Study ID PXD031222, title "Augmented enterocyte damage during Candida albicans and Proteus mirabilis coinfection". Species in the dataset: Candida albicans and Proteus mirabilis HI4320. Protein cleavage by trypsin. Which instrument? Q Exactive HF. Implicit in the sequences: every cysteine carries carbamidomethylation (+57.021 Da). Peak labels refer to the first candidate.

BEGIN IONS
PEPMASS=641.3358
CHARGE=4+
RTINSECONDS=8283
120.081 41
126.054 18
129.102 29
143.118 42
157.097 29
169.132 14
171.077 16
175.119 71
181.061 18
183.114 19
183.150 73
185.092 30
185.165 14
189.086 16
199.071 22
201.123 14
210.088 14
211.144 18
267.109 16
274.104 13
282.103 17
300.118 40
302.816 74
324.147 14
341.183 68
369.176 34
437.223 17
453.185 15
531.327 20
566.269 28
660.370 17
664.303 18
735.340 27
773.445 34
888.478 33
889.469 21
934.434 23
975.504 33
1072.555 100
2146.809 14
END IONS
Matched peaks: 175.119 [y1] | 531.327 [y4] | 660.370 [y5] | 773.445 [y6] | 888.478 [y7] | 975.504 [y8] | 1072.555 [y9] | 274.104 [b3] | 199.071 [b2-H2O] | 369.176 [b4-H2O] | 934.434 [b8-H2O] | 189.086 [a2] | 300.118 [internal-PSD] | 453.185 [internal-WHE] | 566.269 [internal-IWHE]
Proposed peptides:
1) ESGIIWHELQSPLPSDLEEVKR, 90%
Modified residues: none
Elemental formula: C114H180N30O37
Calculated monoisotopic mass: 2561.3126 Da
Intensity explained: 42%
Backbone bonds with an ion: 8 of 21
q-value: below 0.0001
From protein: Fatty acid metabolism regulator protein (fadR, B4EXU3)
Measured neutral mass: 2561.314 Da
Residues whose order the peaks leave open: E1-G3, I4-L13, E19-K21